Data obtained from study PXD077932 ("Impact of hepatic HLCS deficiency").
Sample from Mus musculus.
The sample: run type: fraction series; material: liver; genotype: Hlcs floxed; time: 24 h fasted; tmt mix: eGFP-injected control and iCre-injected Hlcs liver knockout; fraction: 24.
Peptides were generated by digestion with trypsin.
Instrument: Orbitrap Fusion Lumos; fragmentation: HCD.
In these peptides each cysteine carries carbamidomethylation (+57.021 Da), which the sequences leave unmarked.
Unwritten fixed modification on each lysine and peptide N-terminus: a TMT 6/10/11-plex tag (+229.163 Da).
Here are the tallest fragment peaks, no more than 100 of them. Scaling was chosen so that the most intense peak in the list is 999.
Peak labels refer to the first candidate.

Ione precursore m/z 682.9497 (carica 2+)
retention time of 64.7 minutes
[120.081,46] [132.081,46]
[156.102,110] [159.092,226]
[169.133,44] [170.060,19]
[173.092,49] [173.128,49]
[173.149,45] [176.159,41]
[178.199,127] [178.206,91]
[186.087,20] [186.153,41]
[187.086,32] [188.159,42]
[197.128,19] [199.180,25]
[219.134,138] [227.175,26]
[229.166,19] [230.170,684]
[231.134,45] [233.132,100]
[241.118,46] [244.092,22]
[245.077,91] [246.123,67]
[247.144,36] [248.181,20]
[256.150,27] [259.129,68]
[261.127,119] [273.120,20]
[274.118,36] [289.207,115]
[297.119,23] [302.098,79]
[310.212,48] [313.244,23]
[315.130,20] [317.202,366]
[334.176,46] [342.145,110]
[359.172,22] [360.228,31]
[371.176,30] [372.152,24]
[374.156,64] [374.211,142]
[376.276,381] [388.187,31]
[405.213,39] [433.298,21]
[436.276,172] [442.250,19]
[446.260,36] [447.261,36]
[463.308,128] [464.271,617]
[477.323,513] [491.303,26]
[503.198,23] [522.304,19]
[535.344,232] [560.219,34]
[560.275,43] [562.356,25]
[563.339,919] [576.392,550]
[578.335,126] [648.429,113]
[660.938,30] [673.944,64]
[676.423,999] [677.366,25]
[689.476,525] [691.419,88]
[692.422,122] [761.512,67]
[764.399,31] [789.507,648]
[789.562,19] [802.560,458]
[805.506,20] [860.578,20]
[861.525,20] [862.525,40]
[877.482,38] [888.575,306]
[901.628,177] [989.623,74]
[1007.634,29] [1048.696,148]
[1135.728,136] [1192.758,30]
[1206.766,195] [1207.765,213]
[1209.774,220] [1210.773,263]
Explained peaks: 376.276 y1+ +K, 477.323 y2+ +T, 576.392 y3+ +V, 689.476 y4+ +I, 802.560 y5+ +I, 901.628 y6+ +V, 1048.696 y7+ +F, 317.202 b1+ +S, 464.271 b2+ +F, 563.339 b3+ +V, 676.423 b4+ +I, 789.507 b5+ +I, 888.575 b6+ +V, 989.623 b7+ +T, 446.260 b2-H2O+, 289.207 a1+, 436.276 a2+, 535.344 a3+, 648.429 a4+, 761.512 a5+, 860.578 a6+, 673.944 parent-H2O++, 199.180 internal II-CO, 227.175 internal II, 247.144 internal FV, 360.228 internal FVI, 120.081 immonium F, 230.170 intact tag
Sequence: SFVIIVTK (firm)
Calculated mass: 1363.8845 Da
From protein: Phosphopantothenate--cysteine ligase (Ppcs, Q8VDG5)
Species: Mus musculus
Measured neutral mass: 1363.885 Da